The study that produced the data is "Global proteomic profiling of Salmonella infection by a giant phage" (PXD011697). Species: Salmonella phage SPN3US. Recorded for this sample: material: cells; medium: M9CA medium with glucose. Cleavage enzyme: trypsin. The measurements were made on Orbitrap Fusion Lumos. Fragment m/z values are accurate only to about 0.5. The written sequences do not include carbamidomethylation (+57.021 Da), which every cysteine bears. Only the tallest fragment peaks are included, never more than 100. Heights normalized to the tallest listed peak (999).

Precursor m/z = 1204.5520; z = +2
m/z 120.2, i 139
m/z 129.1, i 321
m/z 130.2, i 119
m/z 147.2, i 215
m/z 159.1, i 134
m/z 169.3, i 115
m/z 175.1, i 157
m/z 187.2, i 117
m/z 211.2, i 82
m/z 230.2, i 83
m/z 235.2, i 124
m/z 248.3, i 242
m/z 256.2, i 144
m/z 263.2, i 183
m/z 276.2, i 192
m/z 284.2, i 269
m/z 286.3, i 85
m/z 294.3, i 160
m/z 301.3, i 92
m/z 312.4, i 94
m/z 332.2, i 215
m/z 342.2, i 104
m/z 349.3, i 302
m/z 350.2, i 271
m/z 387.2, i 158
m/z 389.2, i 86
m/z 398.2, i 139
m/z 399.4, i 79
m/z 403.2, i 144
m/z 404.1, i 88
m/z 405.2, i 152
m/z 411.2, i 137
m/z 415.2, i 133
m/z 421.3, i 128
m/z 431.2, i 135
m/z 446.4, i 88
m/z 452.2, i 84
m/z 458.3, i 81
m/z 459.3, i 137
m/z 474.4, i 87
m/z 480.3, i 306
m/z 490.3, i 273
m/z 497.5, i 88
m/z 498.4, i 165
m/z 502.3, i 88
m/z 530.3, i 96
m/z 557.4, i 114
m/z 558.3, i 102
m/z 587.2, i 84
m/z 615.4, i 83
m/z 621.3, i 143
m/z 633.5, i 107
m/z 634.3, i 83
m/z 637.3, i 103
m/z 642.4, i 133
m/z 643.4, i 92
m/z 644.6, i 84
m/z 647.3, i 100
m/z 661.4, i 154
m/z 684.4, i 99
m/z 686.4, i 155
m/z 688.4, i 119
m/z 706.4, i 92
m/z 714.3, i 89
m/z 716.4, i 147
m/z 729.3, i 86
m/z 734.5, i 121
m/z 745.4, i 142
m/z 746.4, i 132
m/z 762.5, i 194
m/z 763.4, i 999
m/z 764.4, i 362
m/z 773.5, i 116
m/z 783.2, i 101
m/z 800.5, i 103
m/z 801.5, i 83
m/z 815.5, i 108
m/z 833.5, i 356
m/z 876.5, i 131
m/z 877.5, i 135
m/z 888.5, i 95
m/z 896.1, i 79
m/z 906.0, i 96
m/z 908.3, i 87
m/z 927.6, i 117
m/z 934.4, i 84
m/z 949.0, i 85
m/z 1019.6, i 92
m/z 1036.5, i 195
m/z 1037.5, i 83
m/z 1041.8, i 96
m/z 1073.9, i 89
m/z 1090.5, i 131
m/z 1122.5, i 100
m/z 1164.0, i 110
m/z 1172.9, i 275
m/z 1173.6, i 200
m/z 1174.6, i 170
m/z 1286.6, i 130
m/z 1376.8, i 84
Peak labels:
147.2,y1+ +K
248.3,y2+ +T
349.3,y3+ +T
480.3,y4+ +M
763.4,y7+ +PGE
876.5,y8+ +L
1036.5,y9+ +C
1173.6,y10+ +H
1286.6,y11+ +L
263.2,b2+ +FD
350.2,b3+ +S
1122.5,b9+
129.1,y1-H2O+
230.2,y2-H2O+
745.4,y7-H2O+
332.2,b3-H2O+
431.2,b4-H2O+
235.2,a2+
421.3,a4+
764.4,y7+ 13C
1037.5,y9+ 13C
1174.6,y10+ 13C
Peptide matches: {"FDSVSM[+15.9949]YYLLHCLPGEMTTK": "99%"}
Formula: C107H162N24O33S3 | Theoretical neutral mass: 2407.0898 Da | Error: -0.2 ppm | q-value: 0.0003 | Precursor neutral mass: 2407.089 Da